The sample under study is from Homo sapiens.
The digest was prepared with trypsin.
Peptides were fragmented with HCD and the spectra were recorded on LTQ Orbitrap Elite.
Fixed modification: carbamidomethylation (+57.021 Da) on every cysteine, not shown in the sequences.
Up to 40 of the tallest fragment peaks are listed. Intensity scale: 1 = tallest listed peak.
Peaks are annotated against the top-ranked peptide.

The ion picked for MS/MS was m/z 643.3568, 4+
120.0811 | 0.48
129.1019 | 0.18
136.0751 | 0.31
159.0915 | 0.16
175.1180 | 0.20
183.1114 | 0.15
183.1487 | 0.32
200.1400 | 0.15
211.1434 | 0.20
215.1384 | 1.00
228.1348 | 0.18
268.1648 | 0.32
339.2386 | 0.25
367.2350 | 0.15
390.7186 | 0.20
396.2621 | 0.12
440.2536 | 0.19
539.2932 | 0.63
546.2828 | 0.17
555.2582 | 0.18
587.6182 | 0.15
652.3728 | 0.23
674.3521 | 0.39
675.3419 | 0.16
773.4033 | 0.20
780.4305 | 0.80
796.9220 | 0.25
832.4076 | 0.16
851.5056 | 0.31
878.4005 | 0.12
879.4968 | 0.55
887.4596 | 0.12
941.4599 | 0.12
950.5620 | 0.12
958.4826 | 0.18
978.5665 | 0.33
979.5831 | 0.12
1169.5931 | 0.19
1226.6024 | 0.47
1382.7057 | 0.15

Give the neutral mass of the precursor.
M = (m/z − 1.00728) × 4 = 2569.398 Da.

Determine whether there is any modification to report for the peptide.
No modification to report.

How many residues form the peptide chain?
24 residues.

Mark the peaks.
y(1) 175.1180, y(4) 546.2828, y(5) 674.3521, y(6) 773.4033, y(7) 887.4596, y(8) 958.4826, y(10) 1169.5931, y(11) 1226.6024, y(13) 1382.7057, y(15)²⁺ 796.9220, b(5) 539.2932, b(6) 652.3728, b(7) 780.4305, b(7)²⁺ 390.7186, b(8) 879.4968, b(8)²⁺ 440.2536, b(9) 978.5665, y(8)-NH3 941.4599, a(8) 851.5056, int(LP-CO) 183.1487, int(QV-CO) 200.1400, int(LP) 211.1434, int(QV) 228.1348, int(LPG) 268.1648

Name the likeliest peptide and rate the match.
RLPGDIQVVPIGVGPNANVQELER (very high, 99%)

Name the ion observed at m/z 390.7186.
Identity of m/z 390.7186: b(7)²⁺ - the first 7 residues (RLPGDIQ), charge 2+.

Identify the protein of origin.
von Willebrand factor (VWF, P04275), residues 1618 to 1641.

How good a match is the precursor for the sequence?
The mass error is +0.2 ppm, as the calculated m/z is 643.3567.